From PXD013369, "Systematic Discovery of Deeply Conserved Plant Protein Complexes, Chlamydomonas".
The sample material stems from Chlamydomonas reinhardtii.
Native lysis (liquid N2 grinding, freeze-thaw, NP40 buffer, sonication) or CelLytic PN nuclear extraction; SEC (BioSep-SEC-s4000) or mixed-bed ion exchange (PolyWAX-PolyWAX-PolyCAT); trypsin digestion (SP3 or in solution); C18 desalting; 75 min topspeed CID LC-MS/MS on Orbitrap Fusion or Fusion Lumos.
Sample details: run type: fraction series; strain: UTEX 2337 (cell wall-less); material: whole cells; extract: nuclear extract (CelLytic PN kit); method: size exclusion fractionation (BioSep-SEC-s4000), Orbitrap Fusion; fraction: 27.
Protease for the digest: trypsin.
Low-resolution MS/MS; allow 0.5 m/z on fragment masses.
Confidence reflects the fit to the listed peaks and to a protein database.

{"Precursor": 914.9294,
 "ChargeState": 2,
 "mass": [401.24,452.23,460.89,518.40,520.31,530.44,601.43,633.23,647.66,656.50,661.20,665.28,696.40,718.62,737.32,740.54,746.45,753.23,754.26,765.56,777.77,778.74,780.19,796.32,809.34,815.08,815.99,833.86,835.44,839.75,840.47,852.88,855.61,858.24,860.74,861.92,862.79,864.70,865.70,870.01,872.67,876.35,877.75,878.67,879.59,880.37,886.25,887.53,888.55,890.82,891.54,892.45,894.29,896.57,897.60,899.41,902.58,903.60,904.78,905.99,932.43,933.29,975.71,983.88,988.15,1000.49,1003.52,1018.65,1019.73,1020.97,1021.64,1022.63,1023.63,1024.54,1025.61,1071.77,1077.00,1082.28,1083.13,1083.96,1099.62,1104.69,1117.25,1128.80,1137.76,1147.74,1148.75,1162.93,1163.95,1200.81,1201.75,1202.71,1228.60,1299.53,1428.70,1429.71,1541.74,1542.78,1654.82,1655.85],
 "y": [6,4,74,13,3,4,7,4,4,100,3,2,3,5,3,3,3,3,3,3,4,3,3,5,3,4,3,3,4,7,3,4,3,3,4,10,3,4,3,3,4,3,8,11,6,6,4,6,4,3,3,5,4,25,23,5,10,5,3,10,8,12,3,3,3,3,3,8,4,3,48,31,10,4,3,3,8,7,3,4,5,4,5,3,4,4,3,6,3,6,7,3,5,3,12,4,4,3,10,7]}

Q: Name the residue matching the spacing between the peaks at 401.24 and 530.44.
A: The distance between the peaks is 129.20, which fits the residue mass of glutamate (E), 129.04.

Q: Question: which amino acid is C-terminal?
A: Arginine [R].

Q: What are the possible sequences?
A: (pyro)-QYAGDFEDYRAELIR
Confidence: secure

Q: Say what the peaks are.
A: 401.24 = y3, 460.89 = y7^2, 518.40 = b5 or y8^2, 530.44 = y4, 601.43 = y5, 656.50 = y10^2, 665.28 = b6, 740.54 = y6-17, 891.54 = b8-18, 892.45 = b8-17, 902.58 = y7-18, 905.99 = precursor-18^2, 1018.65 = y8-17, 1019.73 = y8-17 13C, 1147.74 = y9-17, 1228.60 = b10, 1299.53 = b11, 1428.70 = b12, 1429.71 = b12 13C, 1541.74 = b13, 1542.78 = b13 13C, 1654.82 = b14, 1655.85 = b14 13C

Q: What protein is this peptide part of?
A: ABC transporter domain-containing protein (CHLRE_01g034950v5, A0A2K3E754), residues 717 to 731.

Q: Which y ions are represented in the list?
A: y3, y4, y5, y7 and y10.